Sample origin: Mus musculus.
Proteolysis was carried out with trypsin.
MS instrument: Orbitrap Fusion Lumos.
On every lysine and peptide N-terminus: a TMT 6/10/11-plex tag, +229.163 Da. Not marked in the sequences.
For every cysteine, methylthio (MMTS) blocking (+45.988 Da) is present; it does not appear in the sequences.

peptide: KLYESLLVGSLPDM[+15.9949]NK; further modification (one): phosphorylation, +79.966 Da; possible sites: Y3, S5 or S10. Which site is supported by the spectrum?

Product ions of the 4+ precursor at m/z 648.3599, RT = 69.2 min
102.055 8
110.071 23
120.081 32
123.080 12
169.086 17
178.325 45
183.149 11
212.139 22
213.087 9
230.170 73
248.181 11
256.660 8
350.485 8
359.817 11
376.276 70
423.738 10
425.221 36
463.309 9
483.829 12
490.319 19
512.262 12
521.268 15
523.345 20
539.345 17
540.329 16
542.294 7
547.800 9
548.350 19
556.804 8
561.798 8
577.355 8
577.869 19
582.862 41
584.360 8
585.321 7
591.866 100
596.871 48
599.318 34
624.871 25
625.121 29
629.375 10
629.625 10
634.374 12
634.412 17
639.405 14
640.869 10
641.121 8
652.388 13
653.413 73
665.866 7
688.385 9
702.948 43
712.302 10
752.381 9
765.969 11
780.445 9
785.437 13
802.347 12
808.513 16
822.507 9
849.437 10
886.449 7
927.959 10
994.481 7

Putting the modification on S10 matches b6²⁺ at 596.871, b7²⁺ at 653.413 and b8²⁺ at 702.948; putting it on S5 does not. It is S10, and not Y3, that fits b6²⁺ at 596.871, b7²⁺ at 653.413 and b8²⁺ at 702.948. Modified at S10: KLYESLLVGS[+79.9663]LPDM[+15.9949]NK.

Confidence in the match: 0.99
Peak assignments:
102.055 imm(E)
230.170 cleaved tag
376.276 y1
425.221 y5²⁺
490.319 y2
540.329 b5²⁺
596.871 b6²⁺
653.413 b7²⁺
688.385 y4-CH4SO
702.948 b8²⁺
752.381 y4
765.969 b10-H3PO4²⁺
785.437 y5-CH4SO
822.507 b11-H3PO4²⁺
849.437 y5